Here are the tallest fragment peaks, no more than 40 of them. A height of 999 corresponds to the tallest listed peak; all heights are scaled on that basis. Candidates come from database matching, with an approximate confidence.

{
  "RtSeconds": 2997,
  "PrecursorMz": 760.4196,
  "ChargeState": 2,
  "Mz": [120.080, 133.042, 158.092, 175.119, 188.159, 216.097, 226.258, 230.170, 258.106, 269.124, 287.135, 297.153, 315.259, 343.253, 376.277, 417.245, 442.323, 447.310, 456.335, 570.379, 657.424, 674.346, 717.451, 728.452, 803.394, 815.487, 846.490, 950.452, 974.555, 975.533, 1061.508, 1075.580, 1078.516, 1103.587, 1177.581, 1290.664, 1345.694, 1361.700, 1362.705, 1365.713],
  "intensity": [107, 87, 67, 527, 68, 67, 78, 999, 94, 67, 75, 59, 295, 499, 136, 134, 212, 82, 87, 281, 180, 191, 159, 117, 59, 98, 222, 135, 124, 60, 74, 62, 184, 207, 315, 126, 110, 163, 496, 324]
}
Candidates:
- (+229.16)-LVQFEQEIER - 99%
PTMs: a TMT 6/10/11-plex tag on the N-terminus; Elemental formula: C65[13C]4H111N16[15N]O21; Explained intensity: 66%; Cleavages seen: 8 of 9; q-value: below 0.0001; From protein: GAS2-like protein 1 (GAS2L1, Q99501); Position in protein: 157-166; Protein's organism: Homo sapiens; Observed mass: 1518.825 Da; Order not fixed by the main ion series: I8-E9
Assigned peaks:
120.080 → imm. F
158.092 → y1-NH3
175.119 → y1
230.170 → whole tag
258.106 → internal-EQ
287.135 → y2-NH3
315.259 → a1
343.253 → b1
417.245 → y3
442.323 → b2
570.379 → b3
674.346 → y5
717.451 → b4
803.394 → y6
846.490 → b5
950.452 → y7
974.555 → b6
1078.516 → y8
1103.587 → b7
1177.581 → y9

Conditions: Origin (species): Homo sapiens. Sample conditions: strain: SaOS-2; material: osteosarcoma cells; tmt mix: MST4 overexpression and empty vector control, three replicates each. Digest: trypsin. Fragmentation was carried out by HCD, with Orbitrap Fusion as the instrument.